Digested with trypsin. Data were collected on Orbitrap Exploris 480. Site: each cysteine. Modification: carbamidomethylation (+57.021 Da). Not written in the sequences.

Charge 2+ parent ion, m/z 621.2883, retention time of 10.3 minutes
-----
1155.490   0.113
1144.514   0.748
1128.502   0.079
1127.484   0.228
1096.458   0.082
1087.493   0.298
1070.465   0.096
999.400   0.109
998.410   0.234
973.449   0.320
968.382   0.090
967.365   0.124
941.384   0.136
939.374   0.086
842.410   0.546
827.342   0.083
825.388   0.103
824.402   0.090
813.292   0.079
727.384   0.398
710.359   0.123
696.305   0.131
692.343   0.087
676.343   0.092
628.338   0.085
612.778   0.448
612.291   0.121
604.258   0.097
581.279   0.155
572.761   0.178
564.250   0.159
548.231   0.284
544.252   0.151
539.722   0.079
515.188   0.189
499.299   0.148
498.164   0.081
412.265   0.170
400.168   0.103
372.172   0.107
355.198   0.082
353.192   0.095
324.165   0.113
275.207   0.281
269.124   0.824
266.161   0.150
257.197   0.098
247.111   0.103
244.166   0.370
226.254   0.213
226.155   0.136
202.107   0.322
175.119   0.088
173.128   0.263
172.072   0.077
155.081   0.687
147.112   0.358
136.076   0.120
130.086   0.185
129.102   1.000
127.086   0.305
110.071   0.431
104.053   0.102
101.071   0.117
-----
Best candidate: PGNMDNNSHKK
Confidence: very high
Modifications: none
Molecular formula: C49H80N18O18S
Error: +0.1 ppm
Explained intensity: 73%
Bond coverage: 9 of 10
Precursor neutral mass: 1240.562 Da
Termini: one end was not made by the enzyme
Order not fixed by the main ion series: none
Assignments: 104.05 immonium M, 110.07 immonium H, 127.09 a2, 129.10 y1-H2O, 130.09 y1-NH3, 147.11 y1, 155.08 b2, 172.07 int GN, 257.20 y2-H2O, 266.16 int HK, 269.12 b3, 275.21 y2, 353.19 int SHK, 372.17 a4, 400.17 b4, 412.27 y3, 498.16 b5-NH3, 499.30 y4, 515.19 b5, 539.72 b10-NH3^2, 544.25 y9^2, 548.23 b10^2, 564.25 y10-NH3^2, 572.76 y10^2, 612.78 precursor-NH3^2, 710.36 y6-NH3, 727.38 y6, 824.40 y7-H2O, 825.39 y7-NH3, 842.41 y7, 939.37 a9, 967.37 b9, 973.45 y8, 1070.47 y9-NH3, 1087.49 y9, 1127.48 y10-NH3, 1144.51 y10